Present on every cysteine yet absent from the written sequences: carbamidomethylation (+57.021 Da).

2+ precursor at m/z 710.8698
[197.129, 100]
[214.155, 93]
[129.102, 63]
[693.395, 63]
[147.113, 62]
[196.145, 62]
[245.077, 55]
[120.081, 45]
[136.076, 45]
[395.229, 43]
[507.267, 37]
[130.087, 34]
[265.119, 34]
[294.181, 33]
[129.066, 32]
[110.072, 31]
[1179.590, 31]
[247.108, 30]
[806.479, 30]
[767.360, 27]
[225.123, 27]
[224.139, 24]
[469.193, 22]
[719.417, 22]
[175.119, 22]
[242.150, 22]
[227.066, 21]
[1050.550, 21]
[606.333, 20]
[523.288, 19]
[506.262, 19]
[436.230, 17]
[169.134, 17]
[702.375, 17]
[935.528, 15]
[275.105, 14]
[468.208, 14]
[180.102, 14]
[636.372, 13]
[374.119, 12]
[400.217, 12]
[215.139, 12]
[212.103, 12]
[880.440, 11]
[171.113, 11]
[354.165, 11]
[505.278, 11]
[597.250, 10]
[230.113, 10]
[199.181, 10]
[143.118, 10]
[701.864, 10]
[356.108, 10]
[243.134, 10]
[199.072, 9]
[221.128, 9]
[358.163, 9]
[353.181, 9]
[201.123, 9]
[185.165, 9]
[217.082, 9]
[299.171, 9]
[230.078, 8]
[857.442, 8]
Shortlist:
1) QIEDELGLQTFK - confident
Modified residues: none | Elemental formula: C63H101N15O22 | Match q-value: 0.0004 | Neutral mass: 1419.725 Da | Stretches of unproven order: Q1-I2
Ions assigned: 147.11 is y1 | 294.18 is y2 | 395.23 is y3 | 523.29 is y4 | 636.37 is y5 | 693.40 is y6 | 806.48 is y7 | 935.53 is y8 | 1050.55 is y9 | 1179.59 is y10 | 242.15 is b2 | 129.10 is y1-H2O | 130.09 is y1-NH3 | 505.28 is y4-H2O | 506.26 is y4-NH3 | 224.14 is b2-H2O | 225.12 is b2-NH3 | 353.18 is b3-H2O | 354.17 is b3-NH3 | 468.21 is b4-H2O | 469.19 is b4-NH3 | 597.25 is b5-H2O | 767.36 is b7-H2O | 880.44 is b8-H2O | 214.16 is a2 | 701.86 is parent-H2O^2 | 143.12 is int LG-CO | 171.11 is int LG | 212.10 is int QT-H2O | 215.14 is int IE-CO | 217.08 is int ED-CO | 227.07 is int ED-H2O | 230.11 is int QT | 243.13 is int IE | 245.08 is int ED | 299.17 is int GLQ | 356.11 is int EDE-H2O | 358.16 is int IED | 374.12 is int EDE | 400.22 is int GLQT | 120.08 is immonium F

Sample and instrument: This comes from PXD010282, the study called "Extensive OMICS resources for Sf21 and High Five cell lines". Species listed for the study: Spodoptera frugiperda and Trichoplusia ni. Conditions of this sample: strain: Sf21; material: cells; extract: tryptic peptides, high pH reversed-phase prefractionated; method: MaxQuant Andromeda peak list, HCD FTMS. The enzyme used for digestion was trypsin. Multiply charged fragments may be listed at their singly charged m/z, since the data were charge-deconvoluted.